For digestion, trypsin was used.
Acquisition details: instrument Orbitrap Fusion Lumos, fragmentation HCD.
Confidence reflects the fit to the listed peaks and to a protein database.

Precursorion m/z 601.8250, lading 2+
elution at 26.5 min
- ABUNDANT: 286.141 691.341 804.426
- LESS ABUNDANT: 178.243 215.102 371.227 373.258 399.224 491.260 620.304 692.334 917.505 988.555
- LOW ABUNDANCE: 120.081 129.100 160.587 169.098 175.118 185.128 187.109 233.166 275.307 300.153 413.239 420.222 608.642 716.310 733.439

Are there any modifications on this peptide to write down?
No, none to report.

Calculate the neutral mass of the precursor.
1201.635 Da. Working: subtract the proton mass 1.00728 from the m/z, then multiply by 2.

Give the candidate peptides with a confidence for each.
VDALLAEAGTSR, 0.99

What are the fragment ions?
175.118 y1, 185.128 int(AL), 187.109 a2, 215.102 b2, 286.141 b3, 399.224 b4, 413.239 int(DALL), 420.222 y4, 491.260 y5, 620.304 y6, 691.341 y7, 804.426 y8, 917.505 y9, 988.555 y10